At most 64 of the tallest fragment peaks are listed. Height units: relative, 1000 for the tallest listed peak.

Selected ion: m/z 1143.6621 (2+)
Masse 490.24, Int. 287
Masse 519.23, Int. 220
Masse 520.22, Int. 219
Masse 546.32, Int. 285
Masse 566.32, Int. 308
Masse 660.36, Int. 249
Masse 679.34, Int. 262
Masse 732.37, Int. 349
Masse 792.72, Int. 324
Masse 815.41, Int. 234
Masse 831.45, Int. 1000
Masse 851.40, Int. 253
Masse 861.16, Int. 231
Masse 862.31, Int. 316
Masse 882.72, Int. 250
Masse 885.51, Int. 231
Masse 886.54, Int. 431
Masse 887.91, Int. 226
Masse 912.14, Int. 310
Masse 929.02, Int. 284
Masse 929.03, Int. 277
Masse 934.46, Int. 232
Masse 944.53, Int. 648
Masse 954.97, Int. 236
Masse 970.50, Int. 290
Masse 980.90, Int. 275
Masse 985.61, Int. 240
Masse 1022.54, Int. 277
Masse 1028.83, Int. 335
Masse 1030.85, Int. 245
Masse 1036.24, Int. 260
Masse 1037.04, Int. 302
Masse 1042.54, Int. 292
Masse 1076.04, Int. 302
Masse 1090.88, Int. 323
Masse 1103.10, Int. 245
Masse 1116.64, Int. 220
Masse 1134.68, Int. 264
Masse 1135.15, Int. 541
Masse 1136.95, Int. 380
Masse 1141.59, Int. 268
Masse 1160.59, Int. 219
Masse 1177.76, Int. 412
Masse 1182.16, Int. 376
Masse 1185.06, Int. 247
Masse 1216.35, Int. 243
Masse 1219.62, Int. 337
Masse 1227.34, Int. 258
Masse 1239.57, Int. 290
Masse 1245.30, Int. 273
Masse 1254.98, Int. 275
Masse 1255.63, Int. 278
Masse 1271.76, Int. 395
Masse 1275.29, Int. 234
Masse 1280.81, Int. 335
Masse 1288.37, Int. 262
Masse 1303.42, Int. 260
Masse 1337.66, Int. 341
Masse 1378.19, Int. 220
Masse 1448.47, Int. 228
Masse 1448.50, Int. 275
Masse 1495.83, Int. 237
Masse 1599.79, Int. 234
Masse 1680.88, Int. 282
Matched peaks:
660.36 → y6
732.37 → a7
831.45 → b8
886.54 → y8
944.53 → b9
985.61 → y9
1042.54 → y10
1116.64 → b11
1134.68 → parent-H2O²⁺
1271.76 → y12
1495.83 → b15-H2O
Peptide call: VLVAVYDALATQGVLLEGTLLK - tentative
Precursor neutral mass: 2285.310 Da

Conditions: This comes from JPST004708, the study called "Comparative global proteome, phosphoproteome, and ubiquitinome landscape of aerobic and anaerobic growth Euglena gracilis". The origin of the sample is Euglena gracilis. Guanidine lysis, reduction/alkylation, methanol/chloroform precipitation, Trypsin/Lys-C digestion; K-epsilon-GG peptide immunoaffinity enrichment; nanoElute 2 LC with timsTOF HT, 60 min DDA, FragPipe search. Sample conditions: strain: NIES-48; material: cells; treatment: aerobic; medium: nitrogen-free modified Cramer-Myers medium pH 3.5; extract: K-epsilon-GG ubiquitin remnant peptide enrichment; method: timsTOF HT, 60 min gradient, DDA. Enzyme used for proteolysis: trypsin. MS2 resolution: low (0.5 m/z tolerance).